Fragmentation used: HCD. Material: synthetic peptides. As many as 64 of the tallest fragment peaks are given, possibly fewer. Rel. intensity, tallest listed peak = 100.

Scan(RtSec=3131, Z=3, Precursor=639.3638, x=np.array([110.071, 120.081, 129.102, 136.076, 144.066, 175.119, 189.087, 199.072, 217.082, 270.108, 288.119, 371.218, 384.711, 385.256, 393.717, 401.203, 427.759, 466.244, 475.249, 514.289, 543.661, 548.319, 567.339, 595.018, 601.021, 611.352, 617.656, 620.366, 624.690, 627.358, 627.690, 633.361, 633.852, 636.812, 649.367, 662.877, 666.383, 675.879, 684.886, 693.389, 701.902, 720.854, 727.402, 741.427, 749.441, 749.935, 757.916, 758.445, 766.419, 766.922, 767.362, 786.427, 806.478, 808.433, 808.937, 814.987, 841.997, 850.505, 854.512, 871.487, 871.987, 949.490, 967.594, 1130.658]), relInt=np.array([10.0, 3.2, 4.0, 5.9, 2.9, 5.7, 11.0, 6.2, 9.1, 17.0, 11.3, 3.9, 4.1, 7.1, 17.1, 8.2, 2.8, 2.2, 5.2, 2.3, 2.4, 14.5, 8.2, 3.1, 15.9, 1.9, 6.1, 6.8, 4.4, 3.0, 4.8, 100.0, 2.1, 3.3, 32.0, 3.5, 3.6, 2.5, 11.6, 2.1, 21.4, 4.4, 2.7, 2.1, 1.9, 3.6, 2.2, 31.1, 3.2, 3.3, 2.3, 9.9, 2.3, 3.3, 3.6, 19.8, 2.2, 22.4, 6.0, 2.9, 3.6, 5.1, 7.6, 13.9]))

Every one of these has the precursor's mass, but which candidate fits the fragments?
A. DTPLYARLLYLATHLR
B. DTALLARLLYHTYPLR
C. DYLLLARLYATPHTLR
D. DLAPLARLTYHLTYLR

B, namely DTALLARLLYHTYPLR.

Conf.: high
Ions assigned: 110.071 -> imm H; 136.076 -> imm Y; 175.119 -> y1; 189.087 -> a2; 199.072 -> b2-H2O; 217.082 -> b2; 270.108 -> b3-H2O; 288.119 -> b3; 371.218 -> b7 2+; 384.711 -> y6-H2O 2+; 385.256 -> y3; 393.717 -> y6 2+; 401.203 -> b4; 427.759 -> b8 2+; 466.244 -> y7-H2O 2+; 475.249 -> y7 2+; 514.289 -> b5; 543.661 -> y13 3+; 548.319 -> y4; 567.339 -> y14 3+; 601.021 -> y15 3+; 633.361 -> prec-H2O 3+; 649.367 -> y5; 666.383 -> y10 2+; 675.879 -> b12-H2O 2+; 684.886 -> b12 2+; 693.389 -> y11-NH3 2+; 701.902 -> y11 2+; 741.427 -> b7; 749.441 -> y12-H2O 2+; 749.935 -> y12-NH3 2+; 758.445 -> y12 2+; 766.419 -> b13 2+; 766.922 -> b13 2+ 13C; 786.427 -> y6; 806.478 -> y13-NH3 2+; 814.987 -> y13 2+; 841.997 -> y14-NH3 2+; 850.505 -> y14 2+; 854.512 -> b8; 871.487 -> b15 2+; 871.987 -> b15 2+ 13C; 949.490 -> y7; 967.594 -> b9; 1130.658 -> b10